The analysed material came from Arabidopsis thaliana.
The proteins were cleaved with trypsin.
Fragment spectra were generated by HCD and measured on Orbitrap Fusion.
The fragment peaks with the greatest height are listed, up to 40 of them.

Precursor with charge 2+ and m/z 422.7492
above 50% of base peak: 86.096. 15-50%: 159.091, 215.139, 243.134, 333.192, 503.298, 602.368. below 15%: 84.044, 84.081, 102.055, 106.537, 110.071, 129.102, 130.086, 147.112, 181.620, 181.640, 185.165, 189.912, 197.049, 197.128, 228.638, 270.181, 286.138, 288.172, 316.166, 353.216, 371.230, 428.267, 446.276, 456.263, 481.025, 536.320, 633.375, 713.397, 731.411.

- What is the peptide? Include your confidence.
  LEVGLWK (99%)

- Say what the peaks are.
  y1 = 147.112, y2 = 333.192, y3 = 446.276, y4 = 503.298, y5 = 602.368, y6 = 731.411, b2 = 243.134, y1-H2O = 129.102, y1-NH3 = 130.086, y2-NH3 = 316.166, y3-H2O = 428.267, y6-H2O = 713.397, a2 = 215.139, internal-VGL = 270.181, internal-EVG = 286.138, internal-VGLW = 456.263, E-H2O immonium = 84.044, K-NH3 immonium = 84.081, L/I immonium = 86.096, E immonium = 102.055, W immonium = 159.091

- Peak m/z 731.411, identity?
  Identity of m/z 731.411: y6 - the last 6 residues (EVGLWK), charge 1+.

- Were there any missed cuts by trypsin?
  Zero missed sites.

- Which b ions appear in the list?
  b2.